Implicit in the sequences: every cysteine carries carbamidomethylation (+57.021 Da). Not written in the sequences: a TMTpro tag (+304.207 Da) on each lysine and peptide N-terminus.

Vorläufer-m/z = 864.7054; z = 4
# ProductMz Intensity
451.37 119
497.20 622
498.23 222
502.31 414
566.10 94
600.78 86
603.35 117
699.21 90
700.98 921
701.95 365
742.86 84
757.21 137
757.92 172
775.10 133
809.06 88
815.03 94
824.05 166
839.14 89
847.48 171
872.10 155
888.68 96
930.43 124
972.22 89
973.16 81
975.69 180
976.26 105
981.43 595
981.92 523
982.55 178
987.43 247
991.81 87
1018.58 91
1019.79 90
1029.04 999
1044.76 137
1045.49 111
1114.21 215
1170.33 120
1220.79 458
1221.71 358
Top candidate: MFMSELSGNVIDICPVGALTSKPYAF, 0.60
Identified fragments: 497.20 [y4+], 972.22 [y15++], 1029.04 [y16++], 930.43 [b5+], 700.98 [b10++], 1170.33 [b19++], 1220.79 [b20++], 498.23 [y4+ isotope]

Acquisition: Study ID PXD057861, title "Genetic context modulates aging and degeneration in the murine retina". Sample species: Mus musculus. Recorded for this sample: material: retina; mixed conditions: nine mouse strains at 4, 12 and 18 months, both sexes, plus pooled carrier channel. Cleaved with trypsin. Run on Orbitrap Eclipse, fragmented with CID. Expect fragment mass errors of up to 0.5 m/z.